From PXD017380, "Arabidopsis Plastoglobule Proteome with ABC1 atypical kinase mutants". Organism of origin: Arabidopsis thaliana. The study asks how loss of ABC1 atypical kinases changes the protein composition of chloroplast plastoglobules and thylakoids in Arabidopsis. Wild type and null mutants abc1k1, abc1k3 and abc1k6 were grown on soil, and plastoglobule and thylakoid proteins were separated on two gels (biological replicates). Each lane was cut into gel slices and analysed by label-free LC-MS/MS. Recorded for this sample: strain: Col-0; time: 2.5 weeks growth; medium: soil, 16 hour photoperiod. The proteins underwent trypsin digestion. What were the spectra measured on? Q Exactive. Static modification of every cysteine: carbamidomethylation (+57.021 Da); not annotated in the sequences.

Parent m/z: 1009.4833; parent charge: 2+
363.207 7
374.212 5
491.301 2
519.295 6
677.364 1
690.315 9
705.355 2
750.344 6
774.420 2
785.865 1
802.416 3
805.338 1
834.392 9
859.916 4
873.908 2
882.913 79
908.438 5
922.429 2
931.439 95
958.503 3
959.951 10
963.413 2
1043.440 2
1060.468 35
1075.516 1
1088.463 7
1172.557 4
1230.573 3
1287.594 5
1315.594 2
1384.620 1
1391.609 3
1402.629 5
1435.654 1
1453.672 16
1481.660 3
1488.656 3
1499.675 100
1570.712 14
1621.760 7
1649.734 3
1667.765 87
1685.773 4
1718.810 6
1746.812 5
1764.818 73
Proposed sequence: VGPPPAPS[Formyl]GGLPGTDNSDQAR
Posterior probability: 0.90
PTMs: formylation on S8; Calculated mass: 2016.9501 Da; Precursor error: +1.0 ppm; Intensity explained: 89%; Bond coverage: 14 of 20; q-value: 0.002; Precursor neutral mass: 2016.952 Da; Order not shown by the fragments: G10-L11, G13-T14, N16-D18, Q19-R21
Identified fragments:
363.207 7 PPPA internal
374.212 5 y3
491.301 2 a6
519.295 6 b6
677.364 1 unknown
690.315 9 y6
705.355 2 unknown
750.344 6 y15++
774.420 2 unknown
785.865 1 y16++
802.416 3 unknown
805.338 1 y7
834.392 9 y17++
859.916 4 unknown
873.908 2 y18-H2O++
882.913 79 y18++
908.438 5 unknown
922.429 2 y19-H2O++
931.439 95 y19++
958.503 3 b11
959.951 10 y20++
963.413 2 y9
1043.440 2 y10-NH3
1060.468 35 y10
1075.516 1 unknown
1088.463 7 unknown
1172.557 4 unknown
1230.573 3 y12
1287.594 5 y13
1315.594 2 unknown
1384.620 1 y14-H2O
1391.609 3 unknown
1402.629 5 y14
1435.654 1 unknown
1453.672 16 unknown
1481.660 3 y15-H2O
1488.656 3 unknown
1499.675 100 y15
1570.712 14 y16
1621.760 7 unknown
1649.734 3 unknown
1667.765 87 y17
1685.773 4 unknown
1718.810 6 unknown
1746.812 5 y18-H2O
1764.818 73 y18